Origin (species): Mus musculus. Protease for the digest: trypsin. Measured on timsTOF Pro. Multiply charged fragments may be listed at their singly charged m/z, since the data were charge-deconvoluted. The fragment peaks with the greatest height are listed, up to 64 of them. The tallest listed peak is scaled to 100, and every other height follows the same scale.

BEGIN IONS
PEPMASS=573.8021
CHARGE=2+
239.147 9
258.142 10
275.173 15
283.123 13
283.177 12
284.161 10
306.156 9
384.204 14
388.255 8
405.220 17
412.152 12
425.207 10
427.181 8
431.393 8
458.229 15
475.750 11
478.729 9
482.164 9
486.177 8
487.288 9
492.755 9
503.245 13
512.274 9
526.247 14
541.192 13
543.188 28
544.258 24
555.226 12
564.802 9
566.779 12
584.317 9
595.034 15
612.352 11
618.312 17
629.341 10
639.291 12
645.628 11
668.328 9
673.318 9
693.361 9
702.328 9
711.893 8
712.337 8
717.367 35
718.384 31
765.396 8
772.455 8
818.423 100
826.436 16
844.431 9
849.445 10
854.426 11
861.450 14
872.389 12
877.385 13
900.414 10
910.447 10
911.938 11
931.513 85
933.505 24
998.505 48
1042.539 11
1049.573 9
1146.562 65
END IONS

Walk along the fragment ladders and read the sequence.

The precursor appears at m/z 573.8021 with charge 2+; its neutral mass is 1145.590 Da.

Here is the y series, read from the C-terminus and starting from water plus a proton (19.018):
y2 275.173: +256.155 = a gap, perhaps K + Q
y3 388.255: +113.082 = L/I
y5 618.312: +230.057 = possibly D + D
y6 717.367: +99.055 = V
y7 818.423: +101.056 = T
y8 931.513: +113.090 = L/I
MH+ exceeds the last y ion by 215.08, corresponding to a gap, perhaps N + T, or Q + S

That gives [215.08]LTV[230.057]L[256.155]; these steps do not settle the rest. L stands for leucine or isoleucine, which have the same mass.

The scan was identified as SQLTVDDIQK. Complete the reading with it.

215.08 = SQ (calculated 215.091)
230.057 = DD (calculated 230.054)
256.155 = QK (calculated 256.154)
Its calculated mass is 1145.593 Da, and the precursor gives 1145.590.

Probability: 0.99
Matched peaks: 818.42 y(7) | 931.51 y(8) | 717.37 y(6) | 618.31 y(5) | 275.17 y(2) | 854.43 b(8)-H2O | 1042.54 y(9)-NH3 | 258.14 y(2)-NH3 | 564.80 precursor-H2O^2+ | 512.27 b(5)-NH3 | 388.26 y(3)